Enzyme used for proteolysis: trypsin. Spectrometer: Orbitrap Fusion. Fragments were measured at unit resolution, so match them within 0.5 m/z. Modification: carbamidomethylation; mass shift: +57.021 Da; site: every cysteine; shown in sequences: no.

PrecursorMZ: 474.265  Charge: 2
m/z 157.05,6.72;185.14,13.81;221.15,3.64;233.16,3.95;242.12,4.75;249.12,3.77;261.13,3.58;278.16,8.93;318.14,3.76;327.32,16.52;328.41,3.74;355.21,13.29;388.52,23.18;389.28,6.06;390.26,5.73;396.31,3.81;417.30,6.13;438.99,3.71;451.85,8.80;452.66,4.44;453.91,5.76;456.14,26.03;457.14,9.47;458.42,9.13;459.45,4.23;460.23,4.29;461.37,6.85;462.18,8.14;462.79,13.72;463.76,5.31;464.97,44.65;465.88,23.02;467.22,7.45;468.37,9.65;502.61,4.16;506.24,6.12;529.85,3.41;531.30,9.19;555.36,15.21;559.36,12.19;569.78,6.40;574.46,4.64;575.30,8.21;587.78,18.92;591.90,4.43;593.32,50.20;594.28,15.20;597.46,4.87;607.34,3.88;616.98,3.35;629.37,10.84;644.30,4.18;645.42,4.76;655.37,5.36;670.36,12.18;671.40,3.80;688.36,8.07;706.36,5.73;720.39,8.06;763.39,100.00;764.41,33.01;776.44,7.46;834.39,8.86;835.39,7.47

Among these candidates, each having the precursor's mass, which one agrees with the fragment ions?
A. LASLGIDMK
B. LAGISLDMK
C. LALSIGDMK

B (LAGISLDMK). Matched b and y ions stand at 8 for A, 12 for B and 7 for C.

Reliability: very high
Identified fragments:
157.05  a2
185.14  b2
242.12  b3
261.13  y2-NH3
278.16  y2
355.21  b4
464.97  parent-H2O++
506.24  y4
555.36  b6
575.30  y5-H2O
593.32  y5
594.28  y5 iso1
670.36  b7
671.40  b7 iso1
688.36  y6-H2O
706.36  y6
763.39  y7
764.41  y7 iso1
834.39  y8